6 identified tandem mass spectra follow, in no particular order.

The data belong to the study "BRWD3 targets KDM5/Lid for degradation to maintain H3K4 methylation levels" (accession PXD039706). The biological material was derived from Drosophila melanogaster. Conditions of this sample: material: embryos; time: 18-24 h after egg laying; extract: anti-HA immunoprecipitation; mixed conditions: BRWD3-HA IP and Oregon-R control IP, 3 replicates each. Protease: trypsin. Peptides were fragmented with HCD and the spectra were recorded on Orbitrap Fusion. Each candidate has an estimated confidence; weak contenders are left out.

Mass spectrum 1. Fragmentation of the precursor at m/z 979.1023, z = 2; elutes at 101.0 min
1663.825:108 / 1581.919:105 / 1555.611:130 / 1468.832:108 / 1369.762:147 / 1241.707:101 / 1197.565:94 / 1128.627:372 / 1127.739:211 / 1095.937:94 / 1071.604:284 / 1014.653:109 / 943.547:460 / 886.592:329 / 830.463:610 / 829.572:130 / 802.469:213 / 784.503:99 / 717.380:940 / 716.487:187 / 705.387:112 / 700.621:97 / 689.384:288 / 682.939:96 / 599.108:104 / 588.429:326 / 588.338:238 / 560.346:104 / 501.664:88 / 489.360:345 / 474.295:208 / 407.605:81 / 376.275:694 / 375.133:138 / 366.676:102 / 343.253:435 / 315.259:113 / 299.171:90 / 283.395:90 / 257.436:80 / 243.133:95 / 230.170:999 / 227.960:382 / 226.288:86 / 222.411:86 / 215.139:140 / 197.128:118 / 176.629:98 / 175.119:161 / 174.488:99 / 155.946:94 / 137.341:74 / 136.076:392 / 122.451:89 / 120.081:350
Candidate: (tmt)-LMNEIIQGIQVIK(tmt)
Probability correct: 0.99
Alternatives: none in contention
Explained peaks:
376.28,y1
489.36,y2
588.43,y3
716.49,y4
829.57,y5
886.59,y6
1014.65,y7
1127.74,y8
343.25,b1
474.30,b2
588.34,b3
717.38,b4
830.46,b5
943.55,b6
1071.60,b7
1128.63,b8
1241.71,b9
1369.76,b10
1468.83,b11
1581.92,b12
315.26,a1
560.35,a3
689.38,a4
802.47,a5
215.14,int. EI-CO
243.13,int. EI
299.17,int. IQG
375.13,int. MNE
230.17,tag ion

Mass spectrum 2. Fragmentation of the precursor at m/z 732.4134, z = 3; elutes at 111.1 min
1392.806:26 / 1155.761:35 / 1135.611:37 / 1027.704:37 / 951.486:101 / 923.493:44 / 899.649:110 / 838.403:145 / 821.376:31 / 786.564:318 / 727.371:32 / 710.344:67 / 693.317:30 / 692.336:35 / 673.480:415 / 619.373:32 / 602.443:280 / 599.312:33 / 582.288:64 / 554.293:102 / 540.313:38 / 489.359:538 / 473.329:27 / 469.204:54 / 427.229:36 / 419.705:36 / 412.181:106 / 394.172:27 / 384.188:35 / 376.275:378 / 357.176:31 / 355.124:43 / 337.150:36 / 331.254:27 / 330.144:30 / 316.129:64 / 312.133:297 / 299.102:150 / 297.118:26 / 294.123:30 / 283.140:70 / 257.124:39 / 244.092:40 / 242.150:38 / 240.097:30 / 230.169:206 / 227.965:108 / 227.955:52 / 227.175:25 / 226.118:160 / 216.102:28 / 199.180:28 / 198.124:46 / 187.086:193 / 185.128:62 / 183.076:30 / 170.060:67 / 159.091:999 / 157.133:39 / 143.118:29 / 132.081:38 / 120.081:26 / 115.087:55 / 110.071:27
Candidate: (ac)-TWEPQGEGLQQIIAILK(tmt)
Probability correct: 0.99
Alternatives: none in contention
Explained peaks:
376.28,y1
489.36,y2
602.44,y3
673.48,y4
786.56,y5
899.65,y6
1027.70,y7
1155.76,y8
330.14,b2
312.13,b2-H2O
157.13,int. IA-CO
185.13,int. IA
198.12,int. PQ-CO
199.18,int. II-CO
226.12,int. PQ
227.18,int. II
242.15,int. LQ
244.09,int. GEG
257.12,int. QQ
283.14,int. PQG
316.13,int. WE
357.18,int. GEGL
412.18,int. EPQG
427.23,int. GLQQ
469.20,int. PQGEG
582.29,int. PQGEGL
159.09,immonium W
230.17,tag ion

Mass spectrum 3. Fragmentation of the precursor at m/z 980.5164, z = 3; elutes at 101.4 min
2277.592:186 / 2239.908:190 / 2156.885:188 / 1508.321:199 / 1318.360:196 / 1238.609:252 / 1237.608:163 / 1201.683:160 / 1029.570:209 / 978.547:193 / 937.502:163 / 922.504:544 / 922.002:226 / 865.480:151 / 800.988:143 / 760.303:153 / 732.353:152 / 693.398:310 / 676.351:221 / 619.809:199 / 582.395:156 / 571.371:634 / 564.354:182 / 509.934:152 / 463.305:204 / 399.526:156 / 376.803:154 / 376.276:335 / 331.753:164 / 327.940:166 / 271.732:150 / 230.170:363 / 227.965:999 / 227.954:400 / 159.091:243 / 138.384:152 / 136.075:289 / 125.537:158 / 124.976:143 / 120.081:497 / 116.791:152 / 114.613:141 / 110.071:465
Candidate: (tmt)-YLLGNM(ox)DGQLYMLFLGTAETSK(tmt)
Probability correct: 0.90
Alternatives: none in contention
Explained peaks:
376.28,y1
463.31,y2
564.35,y3
693.40,y4
865.48,y6
922.50,y7
937.50,b6
1237.61,b9
120.08,immonium F
136.08,immonium Y
230.17,tag ion

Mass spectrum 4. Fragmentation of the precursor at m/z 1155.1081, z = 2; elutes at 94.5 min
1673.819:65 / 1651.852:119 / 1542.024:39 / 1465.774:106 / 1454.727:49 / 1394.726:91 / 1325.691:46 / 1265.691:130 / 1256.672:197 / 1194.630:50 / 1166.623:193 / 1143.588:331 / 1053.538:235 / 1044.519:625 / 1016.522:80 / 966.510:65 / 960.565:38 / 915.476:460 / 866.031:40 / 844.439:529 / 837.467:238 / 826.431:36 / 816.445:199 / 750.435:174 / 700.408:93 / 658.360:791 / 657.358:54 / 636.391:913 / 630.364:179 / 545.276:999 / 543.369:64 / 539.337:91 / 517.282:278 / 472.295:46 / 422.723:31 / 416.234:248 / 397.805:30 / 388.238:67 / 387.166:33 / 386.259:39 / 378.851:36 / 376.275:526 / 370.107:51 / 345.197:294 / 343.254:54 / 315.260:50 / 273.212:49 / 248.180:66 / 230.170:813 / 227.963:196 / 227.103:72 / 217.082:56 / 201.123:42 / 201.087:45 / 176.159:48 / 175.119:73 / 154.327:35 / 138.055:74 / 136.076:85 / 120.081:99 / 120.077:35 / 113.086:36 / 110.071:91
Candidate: (tmt)-DAELWAEVLSESNPYK(tmt)
Probability correct: 0.99
Alternatives: none in contention
Explained peaks:
376.28,y1
539.34,y2
636.39,y3
750.44,y4
837.47,y5
966.51,y6
1053.54,y7
1166.62,y8
1265.69,y9
1394.73,y10
1465.77,y11
1651.85,y12
826.43,y12++
345.20,b1
416.23,b2
545.28,b3
658.36,b4
844.44,b5
915.48,b6
1044.52,b7
1143.59,b8
1256.67,b9
1673.82,b13
1325.69,b10-H2O
1454.73,b11-H2O
388.24,a2
517.28,a3
630.36,a4
816.45,a5
1016.52,a7
201.09,int. AE
201.12,int. LS
217.08,int. SE
387.17,int. WAE
136.08,immonium Y
230.17,tag ion

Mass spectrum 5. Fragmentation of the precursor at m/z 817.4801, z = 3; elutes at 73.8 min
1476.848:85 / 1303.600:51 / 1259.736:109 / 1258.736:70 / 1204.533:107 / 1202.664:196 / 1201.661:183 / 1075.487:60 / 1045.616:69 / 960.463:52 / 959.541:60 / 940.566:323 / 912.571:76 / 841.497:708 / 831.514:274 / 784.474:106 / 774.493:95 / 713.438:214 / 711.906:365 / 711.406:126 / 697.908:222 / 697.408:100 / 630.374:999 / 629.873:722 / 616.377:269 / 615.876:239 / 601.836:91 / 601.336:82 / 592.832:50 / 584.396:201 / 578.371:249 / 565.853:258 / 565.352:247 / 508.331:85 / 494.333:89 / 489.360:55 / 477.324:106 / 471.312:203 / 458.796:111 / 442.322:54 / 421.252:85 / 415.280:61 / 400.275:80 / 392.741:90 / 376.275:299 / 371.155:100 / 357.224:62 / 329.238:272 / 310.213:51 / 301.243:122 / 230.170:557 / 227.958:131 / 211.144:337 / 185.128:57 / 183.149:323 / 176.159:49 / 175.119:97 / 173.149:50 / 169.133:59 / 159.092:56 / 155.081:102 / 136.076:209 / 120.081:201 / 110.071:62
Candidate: (tmt)-VAAIEAGVPIVPGTDGPVTTK(tmt)
Probability correct: 0.99
Alternatives: none in contention
Explained peaks:
376.28,y1
477.32,y2
578.37,y3
774.49,y5
831.51,y6
1201.66,y10
601.34,y10++
329.24,b1
400.28,b2
471.31,b3
584.40,b4
713.44,b5
784.47,b6
841.50,b7
940.57,b8
301.24,a1
912.57,a8
310.21,int. VPI
371.16,int. PGTD
230.17,tag ion
601.84,y10++ iso1
1202.66,y10 iso1

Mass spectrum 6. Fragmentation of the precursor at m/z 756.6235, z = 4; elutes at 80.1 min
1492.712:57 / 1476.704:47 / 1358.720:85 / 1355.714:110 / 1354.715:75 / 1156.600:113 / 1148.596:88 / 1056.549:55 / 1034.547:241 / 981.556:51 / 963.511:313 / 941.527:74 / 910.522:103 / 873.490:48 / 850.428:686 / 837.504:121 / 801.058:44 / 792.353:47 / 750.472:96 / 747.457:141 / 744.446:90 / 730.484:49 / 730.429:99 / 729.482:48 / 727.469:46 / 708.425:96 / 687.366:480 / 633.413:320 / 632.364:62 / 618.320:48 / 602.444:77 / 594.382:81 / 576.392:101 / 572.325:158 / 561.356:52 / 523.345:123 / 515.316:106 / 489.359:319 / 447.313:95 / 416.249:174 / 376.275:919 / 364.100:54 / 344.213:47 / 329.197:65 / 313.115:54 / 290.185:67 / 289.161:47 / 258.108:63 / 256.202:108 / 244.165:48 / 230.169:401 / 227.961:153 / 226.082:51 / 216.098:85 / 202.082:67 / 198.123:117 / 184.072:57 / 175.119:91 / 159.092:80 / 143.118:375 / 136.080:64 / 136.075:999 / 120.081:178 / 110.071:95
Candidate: (tmt)-WVGDYLANSQENSGYEAYNGSIK(tmt)
Probability correct: 0.99
Alternatives: none in contention
Explained peaks:
376.28,y1
489.36,y2
576.39,y3
633.41,y4
747.46,y5
910.52,y6
981.56,y7
416.25,b1
515.32,b2
687.37,b4
850.43,b5
963.51,b6
1034.55,b7
1148.60,b8
730.43,y5-NH3
184.07,int. NS-H2O
202.08,int. NS
216.10,int. SQ
258.11,int. QE
136.08,immonium Y
159.09,immonium W
230.17,tag ion